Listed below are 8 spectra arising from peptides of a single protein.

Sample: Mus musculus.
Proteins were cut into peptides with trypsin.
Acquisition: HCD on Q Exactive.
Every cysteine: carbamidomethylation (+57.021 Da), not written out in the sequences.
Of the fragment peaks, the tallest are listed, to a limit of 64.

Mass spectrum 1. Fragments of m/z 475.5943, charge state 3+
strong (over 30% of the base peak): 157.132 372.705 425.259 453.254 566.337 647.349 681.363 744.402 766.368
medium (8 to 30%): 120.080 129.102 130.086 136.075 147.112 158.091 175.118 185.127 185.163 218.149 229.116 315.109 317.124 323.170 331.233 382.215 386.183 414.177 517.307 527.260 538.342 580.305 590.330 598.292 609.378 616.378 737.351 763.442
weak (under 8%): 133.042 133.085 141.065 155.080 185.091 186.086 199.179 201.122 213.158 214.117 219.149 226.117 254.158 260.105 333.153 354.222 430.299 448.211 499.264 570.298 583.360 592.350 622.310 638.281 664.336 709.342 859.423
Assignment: RPGAALDPGCVIAK (prob. 99%)
Interpreted peaks:
- 147.112: y1
- 218.149: y2
- 331.233: y3
- 430.299: y4
- 590.330: y5
- 647.349: y6
- 744.402: y7
- 372.705: y7^2
- 859.423: y8
- 254.158: b2
- 382.215: b4
- 453.254: b5
- 566.337: b6
- 681.363: b7
- 129.102: y1-H2O
- 130.086: y1-NH3
- 201.122: y2-NH3
- 664.336: b7-NH3
- 354.222: a4
- 425.259: a5
- 538.342: a6
- 155.080: int. PG
- 157.132: int. AL-CO
- 185.127: int. AL
- 185.163: int. VI-CO
- 213.158: int. VI
- 226.117: int. PGA
- 229.116: int. LD
- 260.105: int. CV
- 315.109: int. PGC
- 317.124: int. GCV
- 414.177: int. PGCV
- 527.260: int. PGCVI
- 133.042: C(cam) immonium

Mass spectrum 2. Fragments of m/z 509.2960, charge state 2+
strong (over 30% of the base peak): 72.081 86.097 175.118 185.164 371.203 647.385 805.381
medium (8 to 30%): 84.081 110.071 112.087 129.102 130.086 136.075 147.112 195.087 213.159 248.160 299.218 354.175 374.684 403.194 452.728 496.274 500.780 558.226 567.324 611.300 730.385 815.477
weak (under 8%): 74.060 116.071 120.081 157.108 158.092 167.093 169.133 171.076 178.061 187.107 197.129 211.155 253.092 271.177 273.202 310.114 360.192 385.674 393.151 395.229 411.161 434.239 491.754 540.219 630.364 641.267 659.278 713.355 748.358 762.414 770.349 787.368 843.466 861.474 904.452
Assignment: RVDPVYIR (prob. 99%)
Interpreted peaks:
- 175.118: y1
- 647.385: y5
- 762.414: y6
- 861.474: y7
- 371.203: b3
- 567.324: b5
- 730.385: b6
- 843.466: b7
- 157.108: y1-H2O
- 158.092: y1-NH3
- 271.177: y2-NH3
- 434.239: y3-NH3
- 630.364: y5-NH3
- 354.175: b3-NH3
- 713.355: b6-NH3
- 815.477: a7
- 500.780: p-NH3^2
- 169.133: int. PV-CO
- 197.129: int. PV
- 360.192: int. PVY
- 72.081: V immonium
- 86.097: L/I immonium
- 112.087: R-NH3 immonium
- 136.075: Y immonium

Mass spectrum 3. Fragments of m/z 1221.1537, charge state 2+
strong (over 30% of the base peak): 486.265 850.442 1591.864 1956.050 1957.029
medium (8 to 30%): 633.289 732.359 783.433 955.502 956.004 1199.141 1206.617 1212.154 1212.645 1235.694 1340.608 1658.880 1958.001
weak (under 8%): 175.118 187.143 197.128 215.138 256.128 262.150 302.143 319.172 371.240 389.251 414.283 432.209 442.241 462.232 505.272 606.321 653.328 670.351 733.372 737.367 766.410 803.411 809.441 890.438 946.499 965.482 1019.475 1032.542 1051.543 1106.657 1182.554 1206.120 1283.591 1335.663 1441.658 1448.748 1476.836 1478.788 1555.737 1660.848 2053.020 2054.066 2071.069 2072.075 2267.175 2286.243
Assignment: TLRDPSLPLLELQDIMTSVSGR (prob. 99%)
Interpreted peaks:
- 175.118: y1
- 319.172: y3
- 505.272: y5
- 606.321: y6
- 737.367: y7
- 850.442: y8
- 965.482: y9
- 1206.617: y11
- 1335.663: y12
- 1448.748: y13
- 1658.880: y15
- 1956.050: y18
- 2071.069: y19
- 215.138: b2
- 371.240: b3
- 486.265: b4
- 670.351: b6
- 783.433: b7
- 1106.657: b10
- 1235.694: b11
- 1476.836: b13
- 1591.864: b14
- 2267.175: b21
- 302.143: y3-NH3
- 2054.066: y19-NH3
- 197.128: b2-H2O
- 653.328: b6-NH3
- 766.410: b7-NH3
- 187.143: a2
- 1212.154: p-H2O^2
- 1212.645: p-NH3^2
- 2072.075: y19 isotope

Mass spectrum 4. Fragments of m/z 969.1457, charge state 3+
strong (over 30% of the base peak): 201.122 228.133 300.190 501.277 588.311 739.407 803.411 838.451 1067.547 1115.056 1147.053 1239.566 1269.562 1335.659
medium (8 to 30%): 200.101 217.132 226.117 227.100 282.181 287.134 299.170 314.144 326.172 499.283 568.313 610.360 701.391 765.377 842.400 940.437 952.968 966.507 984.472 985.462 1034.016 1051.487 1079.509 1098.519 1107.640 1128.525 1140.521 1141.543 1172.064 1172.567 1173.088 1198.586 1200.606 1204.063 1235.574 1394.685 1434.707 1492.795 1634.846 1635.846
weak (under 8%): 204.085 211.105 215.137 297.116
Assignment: SLVQANPEVAM(+15.99)DSIVHMTQHISPTQR (prob. 99%)
Interpreted peaks:
- 501.277: y4
- 588.311: y5
- 701.391: y6
- 838.451: y7
- 966.507: y8
- 1067.547: y9
- 1198.586: y10
- 1335.659: y11
- 1434.707: y12
- 1634.846: y14
- 984.472: y17^2
- 1034.016: y18^2
- 1098.519: y19^2
- 1147.053: y20^2
- 1204.063: y21^2
- 201.122: b2
- 300.190: b3
- 499.283: b5
- 940.437: y16-NH3^2
- 1115.056: y20-CH4SO^2
- 282.181: b3-H2O
- 200.101: int. QA
- 227.100: int. PE
- 228.133: int. VQ
- 299.170: int. VQA
- 314.144: int. QAN
- 326.172: int. PEV

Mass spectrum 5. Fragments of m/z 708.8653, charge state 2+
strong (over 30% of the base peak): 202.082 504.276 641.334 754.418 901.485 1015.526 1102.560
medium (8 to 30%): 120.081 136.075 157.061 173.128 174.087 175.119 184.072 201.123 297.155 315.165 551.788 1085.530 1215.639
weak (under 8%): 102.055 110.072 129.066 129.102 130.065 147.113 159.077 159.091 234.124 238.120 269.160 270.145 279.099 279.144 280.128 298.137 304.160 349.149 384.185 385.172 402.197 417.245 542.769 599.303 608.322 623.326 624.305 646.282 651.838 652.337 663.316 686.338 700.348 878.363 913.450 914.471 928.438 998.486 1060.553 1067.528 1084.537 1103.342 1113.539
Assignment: NSISNFLHSLER (prob. 99%)
Interpreted peaks:
- 175.119: y1
- 304.160: y2
- 417.245: y3
- 504.276: y4
- 641.334: y5
- 754.418: y6
- 901.485: y7
- 1015.526: y8
- 1102.560: y9
- 551.788: y9^2
- 1215.639: y10
- 608.322: y10^2
- 651.838: y11^2
- 202.082: b2
- 315.165: b3
- 402.197: b4
- 913.450: b8
- 623.326: y5-H2O
- 624.305: y5-NH3
- 1085.530: y9-NH3
- 184.072: b2-H2O
- 297.155: b3-H2O
- 298.137: b3-NH3
- 384.185: b4-H2O
- 385.172: b4-NH3
- 646.282: b6-NH3
- 174.087: a2
- 700.348: p-NH3^2
- 173.128: int. SI-CO
- 201.123: int. SI
- 349.149: int. SNF
- 102.055: E immonium
- 110.072: H immonium
- 120.081: F immonium
- 652.337: y11^2 isotope

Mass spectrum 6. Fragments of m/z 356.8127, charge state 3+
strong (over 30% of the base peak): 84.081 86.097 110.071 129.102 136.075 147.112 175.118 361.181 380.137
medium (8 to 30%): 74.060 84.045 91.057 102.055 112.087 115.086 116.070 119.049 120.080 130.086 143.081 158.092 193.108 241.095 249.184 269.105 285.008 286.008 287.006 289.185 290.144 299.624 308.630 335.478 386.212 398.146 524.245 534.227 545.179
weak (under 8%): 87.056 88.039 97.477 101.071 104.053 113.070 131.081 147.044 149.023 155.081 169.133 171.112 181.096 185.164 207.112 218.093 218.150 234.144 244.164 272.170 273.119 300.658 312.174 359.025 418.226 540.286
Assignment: HMEM(+15.99)YADR (prob. 99%)
Interpreted peaks:
- 175.118: y1
- 290.144: y2
- 361.181: y3
- 181.096: y3^2
- 524.245: y4
- 269.105: b2
- 398.146: b3
- 545.179: b4
- 158.092: y1-NH3
- 273.119: y2-NH3
- 380.137: b3-H2O
- 335.478: p-CH4SO^3
- 84.045: E-H2O immonium
- 88.039: D immonium
- 102.055: E immonium
- 104.053: M immonium
- 110.071: H immonium
- 112.087: R-NH3 immonium
- 136.075: Y immonium

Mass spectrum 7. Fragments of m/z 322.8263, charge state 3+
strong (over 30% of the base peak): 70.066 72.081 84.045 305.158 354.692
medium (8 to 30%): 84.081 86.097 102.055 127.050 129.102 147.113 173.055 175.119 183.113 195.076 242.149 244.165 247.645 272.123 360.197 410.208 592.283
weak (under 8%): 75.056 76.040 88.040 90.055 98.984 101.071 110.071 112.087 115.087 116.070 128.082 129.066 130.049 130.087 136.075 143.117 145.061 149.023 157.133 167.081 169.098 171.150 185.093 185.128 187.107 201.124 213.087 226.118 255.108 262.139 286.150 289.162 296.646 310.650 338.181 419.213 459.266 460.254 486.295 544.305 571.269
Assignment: EEVDRYR (prob. 99%)
Interpreted peaks:
- 175.119: y1
- 338.181: y2
- 247.645: y3^2
- 305.158: y4^2
- 354.692: y5^2
- 419.213: y6^2
- 592.283: y4-NH3
- 296.646: y4-NH3^2
- 410.208: y6-H2O^2
- 102.055: a1
- 72.081: V immonium
- 84.045: E-H2O immonium
- 88.040: D immonium
- 112.087: R-NH3 immonium
- 136.075: Y immonium

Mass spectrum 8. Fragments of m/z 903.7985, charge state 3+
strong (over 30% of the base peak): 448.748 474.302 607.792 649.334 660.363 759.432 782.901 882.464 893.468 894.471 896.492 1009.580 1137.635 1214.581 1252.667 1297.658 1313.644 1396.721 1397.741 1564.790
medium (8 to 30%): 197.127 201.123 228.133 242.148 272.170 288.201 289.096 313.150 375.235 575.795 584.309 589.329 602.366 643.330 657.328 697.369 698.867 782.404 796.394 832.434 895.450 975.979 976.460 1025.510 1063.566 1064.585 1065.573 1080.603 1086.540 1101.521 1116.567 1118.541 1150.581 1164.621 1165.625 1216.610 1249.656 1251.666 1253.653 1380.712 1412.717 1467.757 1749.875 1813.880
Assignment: VQAERPDTM(+15.99)LGVVCGALHVADVSLR (prob. 99%)
Interpreted peaks:
- 288.201: y2
- 375.235: y3
- 474.302: y4
- 589.329: y5
- 660.363: y6
- 759.432: y7
- 896.492: y8
- 448.748: y8^2
- 1009.580: y9
- 1080.603: y10
- 1137.635: y11
- 1297.658: y12
- 649.334: y12^2
- 1396.721: y13
- 698.867: y13^2
- 228.133: b2
- 584.309: b5
- 796.394: b7
- 1214.581: b11
- 607.792: b11^2
- 1313.644: b12
- 657.328: b12^2
- 1412.717: b13
- 1813.880: b17
- 975.979: b18^2
- 1025.510: b19^2
- 1118.541: b21^2
- 643.330: y6-NH3
- 1150.581: b11-CH4SO
- 882.464: p-CH4SO^3
- 201.123: int. SL
- 289.096: int. CGA
Further peaks fit a co-eluting peptide: AAVPSGASTGIYEALELR [z=2] - b3 242.148, y7 893.468, y9 1063.566, y10 1164.621

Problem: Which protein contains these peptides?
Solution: Acetyl-CoA carboxylase 1 (Acaca, Q5SWU9).